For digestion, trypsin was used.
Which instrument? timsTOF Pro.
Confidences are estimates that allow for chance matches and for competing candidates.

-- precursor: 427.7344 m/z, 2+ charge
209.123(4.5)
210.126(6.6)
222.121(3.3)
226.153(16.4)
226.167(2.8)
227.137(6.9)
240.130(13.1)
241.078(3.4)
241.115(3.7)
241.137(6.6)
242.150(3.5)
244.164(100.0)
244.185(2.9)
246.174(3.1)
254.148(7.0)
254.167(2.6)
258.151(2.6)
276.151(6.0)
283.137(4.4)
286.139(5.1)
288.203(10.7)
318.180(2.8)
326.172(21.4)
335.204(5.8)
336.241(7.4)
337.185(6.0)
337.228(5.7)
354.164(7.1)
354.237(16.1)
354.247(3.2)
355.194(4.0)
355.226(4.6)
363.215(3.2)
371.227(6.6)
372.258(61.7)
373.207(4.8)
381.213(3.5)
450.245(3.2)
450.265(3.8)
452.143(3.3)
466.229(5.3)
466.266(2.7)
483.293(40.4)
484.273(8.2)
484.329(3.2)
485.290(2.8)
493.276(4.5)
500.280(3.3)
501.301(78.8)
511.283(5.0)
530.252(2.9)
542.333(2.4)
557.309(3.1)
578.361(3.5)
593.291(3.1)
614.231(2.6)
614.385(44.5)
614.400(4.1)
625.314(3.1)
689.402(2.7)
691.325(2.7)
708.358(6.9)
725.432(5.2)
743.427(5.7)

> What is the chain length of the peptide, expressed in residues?
7 residues long.

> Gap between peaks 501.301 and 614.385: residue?
Between the peaks lies a gap of 113.084, matching leucine or isoleucine (L/I), for which the residue mass is 113.084.

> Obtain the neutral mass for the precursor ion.
It comes to 853.454 Da, via (m/z − 1.00728) × 2.

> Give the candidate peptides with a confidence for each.
[Gln->pyro-Glu]-QEIEKPK
Probability correct: 99%
Runners-up: none found

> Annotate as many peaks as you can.
226.15 (y2-H2O) | 227.14 (y2-NH3) | 241.08 (b2) | 242.15 (y4-H2O++) | 244.16 (y2) | 326.17 (a3) | 337.19 (internal-EKP-H2O) | 354.16 (b3) | 354.25 (y3-H2O) | 355.19 (internal-EKP) | 363.22 (y6-H2O++) | 371.23 (internal-IEK) | 372.26 (y3) | 483.29 (y4-H2O) | 484.27 (y4-NH3) | 501.30 (y4) | 593.29 (b5-H2O) | 614.39 (y5) | 691.33 (b6-NH3) | 708.36 (b6) | 743.43 (y6)

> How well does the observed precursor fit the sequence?
The theoretical m/z is 427.7345, which gives an error of -0.3 ppm.

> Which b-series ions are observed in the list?
b2, b3 and b6.

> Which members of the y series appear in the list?
y2, y3, y4, y5 and y6.